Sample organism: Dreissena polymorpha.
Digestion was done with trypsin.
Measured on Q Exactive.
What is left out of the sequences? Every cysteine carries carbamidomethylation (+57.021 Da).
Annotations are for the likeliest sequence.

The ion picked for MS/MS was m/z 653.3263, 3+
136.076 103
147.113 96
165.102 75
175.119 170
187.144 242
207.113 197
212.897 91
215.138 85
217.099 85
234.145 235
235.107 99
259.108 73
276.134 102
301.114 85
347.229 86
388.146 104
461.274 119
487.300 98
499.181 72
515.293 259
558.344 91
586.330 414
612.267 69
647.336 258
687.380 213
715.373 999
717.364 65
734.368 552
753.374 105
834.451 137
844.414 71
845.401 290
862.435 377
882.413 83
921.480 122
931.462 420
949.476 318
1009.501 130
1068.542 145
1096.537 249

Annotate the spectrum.
147.113: y(1) | 207.113: int FS-28 | 217.099: int FS-18 | 234.145: y(2) | 235.107: int FS | 276.134: int FQ | 301.114: int GEN | 347.229: y(3) | 388.146: int SGEN | 461.274: y(4) | 487.300: a(5) | 515.293: b(5) | 586.330: b(6) | 647.336: y(6) | 687.380: a(7) | 715.373: b(7) | 734.368: y(7) | 834.451: a(8) | 862.435: b(8) | 921.480: a(9) | 931.462: b(9)-18 | 949.476: b(9) | 1009.501: y(9) | 1068.542: a(10) | 1096.537: b(10)

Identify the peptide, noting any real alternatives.
1. RTGSLAEFSFQSGENISK | 0.99